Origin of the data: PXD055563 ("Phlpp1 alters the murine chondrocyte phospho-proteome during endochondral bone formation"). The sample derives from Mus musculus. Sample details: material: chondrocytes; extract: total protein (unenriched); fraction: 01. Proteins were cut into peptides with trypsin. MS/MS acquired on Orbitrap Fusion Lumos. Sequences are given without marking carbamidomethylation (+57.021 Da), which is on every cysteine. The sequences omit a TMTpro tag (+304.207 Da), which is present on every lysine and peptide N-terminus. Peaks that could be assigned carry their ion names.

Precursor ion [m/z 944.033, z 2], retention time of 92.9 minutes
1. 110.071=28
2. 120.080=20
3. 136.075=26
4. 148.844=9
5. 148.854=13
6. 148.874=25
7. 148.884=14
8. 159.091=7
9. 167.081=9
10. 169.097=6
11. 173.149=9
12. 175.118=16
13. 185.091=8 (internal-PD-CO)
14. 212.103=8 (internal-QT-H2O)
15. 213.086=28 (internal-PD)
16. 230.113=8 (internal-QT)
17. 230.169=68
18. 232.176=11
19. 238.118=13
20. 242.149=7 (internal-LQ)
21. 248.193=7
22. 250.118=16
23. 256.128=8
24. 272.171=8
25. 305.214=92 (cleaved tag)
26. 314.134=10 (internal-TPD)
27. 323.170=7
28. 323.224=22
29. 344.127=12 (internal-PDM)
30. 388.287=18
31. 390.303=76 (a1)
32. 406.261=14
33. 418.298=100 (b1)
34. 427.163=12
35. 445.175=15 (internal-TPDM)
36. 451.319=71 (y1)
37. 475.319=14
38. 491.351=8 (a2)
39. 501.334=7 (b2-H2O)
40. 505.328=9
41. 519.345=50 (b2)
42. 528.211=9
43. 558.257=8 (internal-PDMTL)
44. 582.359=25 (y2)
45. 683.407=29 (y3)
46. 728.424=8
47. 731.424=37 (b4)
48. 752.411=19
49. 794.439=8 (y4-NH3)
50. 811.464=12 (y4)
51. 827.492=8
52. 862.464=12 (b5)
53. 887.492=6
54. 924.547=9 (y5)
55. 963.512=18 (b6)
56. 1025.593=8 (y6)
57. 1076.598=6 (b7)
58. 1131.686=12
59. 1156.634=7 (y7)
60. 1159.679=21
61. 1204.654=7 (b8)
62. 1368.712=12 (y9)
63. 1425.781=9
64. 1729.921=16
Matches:
#1 ITPDMTLQTMK 0.99
Formula: C70[13C]14H145N15[15N]4O24S2
Monoisotopic mass: 1886.0502 Da
Intensity explained: 57%
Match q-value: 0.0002
Source protein: E3 SUMO-protein ligase RanBP2 (Ranbp2, Q9ERU9)
Residues: 2223-2233
Protein's organism: Mus musculus